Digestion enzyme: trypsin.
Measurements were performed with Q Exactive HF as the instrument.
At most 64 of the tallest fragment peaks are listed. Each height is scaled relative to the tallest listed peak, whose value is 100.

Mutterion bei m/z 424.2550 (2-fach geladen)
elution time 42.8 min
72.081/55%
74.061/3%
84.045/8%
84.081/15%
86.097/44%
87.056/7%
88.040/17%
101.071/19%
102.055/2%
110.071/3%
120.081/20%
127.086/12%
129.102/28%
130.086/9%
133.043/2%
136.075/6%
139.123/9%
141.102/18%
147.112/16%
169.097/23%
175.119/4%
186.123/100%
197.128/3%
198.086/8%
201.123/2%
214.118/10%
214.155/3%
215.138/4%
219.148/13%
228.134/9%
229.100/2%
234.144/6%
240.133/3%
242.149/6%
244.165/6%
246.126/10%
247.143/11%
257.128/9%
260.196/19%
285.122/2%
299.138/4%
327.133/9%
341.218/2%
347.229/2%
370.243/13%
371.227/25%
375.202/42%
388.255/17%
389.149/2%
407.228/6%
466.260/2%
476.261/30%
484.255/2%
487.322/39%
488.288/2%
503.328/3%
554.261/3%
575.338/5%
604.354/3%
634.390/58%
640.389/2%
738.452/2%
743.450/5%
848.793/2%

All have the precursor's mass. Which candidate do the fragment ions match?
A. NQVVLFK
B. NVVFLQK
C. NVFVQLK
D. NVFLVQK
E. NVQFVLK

(C)
b and y ions with a match: 1 for A, 4 for B, 7 for C, 5 for D and 4 for E.

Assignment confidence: 0.98
Fragment matches: [(186.123, "a2"), (634.390, "y5"), (72.081, "imm. V"), (86.097, "imm. L/I"), (375.202, "int(FVQ)"), (487.322, "y4"), (129.102, "y1-18"), (371.227, "y3-17"), (120.081, "imm. F"), (101.071, "imm. Q"), (260.196, "y2"), (388.255, "y3"), (147.112, "y1"), (84.081, "imm. K-17"), (219.148, "int(VF-28)"), (370.243, "y3-18"), (247.143, "int(VF)"), (214.118, "b2"), (130.086, "y1-17"), (228.134, "int(VQ)"), (84.045, "imm. Q-17"), (87.056, "a1"), (244.165, "y4^2+"), (242.149, "int(QL)"), (214.155, "int(QL-28)"), (341.218, "int(VQL)"), (488.288, "int(FVQL)")]